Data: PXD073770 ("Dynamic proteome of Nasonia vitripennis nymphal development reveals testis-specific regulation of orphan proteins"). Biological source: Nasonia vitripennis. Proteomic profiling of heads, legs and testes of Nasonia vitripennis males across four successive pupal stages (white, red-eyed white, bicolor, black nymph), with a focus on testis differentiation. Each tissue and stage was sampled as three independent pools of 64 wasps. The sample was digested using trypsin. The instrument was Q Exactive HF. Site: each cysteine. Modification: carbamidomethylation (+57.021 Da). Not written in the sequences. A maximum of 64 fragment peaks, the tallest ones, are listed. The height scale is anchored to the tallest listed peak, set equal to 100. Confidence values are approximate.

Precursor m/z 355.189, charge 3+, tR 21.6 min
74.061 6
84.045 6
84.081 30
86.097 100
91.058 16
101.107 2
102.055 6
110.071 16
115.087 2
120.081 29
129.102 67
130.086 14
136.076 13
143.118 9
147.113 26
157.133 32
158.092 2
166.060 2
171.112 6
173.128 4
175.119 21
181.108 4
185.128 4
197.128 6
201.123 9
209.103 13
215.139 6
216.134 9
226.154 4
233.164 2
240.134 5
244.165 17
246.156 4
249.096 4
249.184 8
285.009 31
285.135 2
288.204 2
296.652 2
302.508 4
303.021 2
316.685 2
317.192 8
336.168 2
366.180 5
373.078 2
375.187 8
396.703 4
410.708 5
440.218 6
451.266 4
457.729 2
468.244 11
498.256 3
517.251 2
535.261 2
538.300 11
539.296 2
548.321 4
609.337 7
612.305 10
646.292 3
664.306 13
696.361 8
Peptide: AISKEW[Dioxidation]AAR (75%)
Precursor neutral mass: 1062.545 Da
Fragment matches:
y1 175.119
y2 246.156
y3 317.192
y4 535.261
y5 664.306
y6^2+ 396.703
y7^2+ 440.218
b2 185.128
y1-NH3 158.092
y4-H2O 517.251
y5-H2O 646.292
a2 157.133
a3 244.165
Imm-E-H2O 84.045
Imm-K-NH3 84.081
Imm-L/I 86.097
Imm-K 101.107
Imm-E 102.055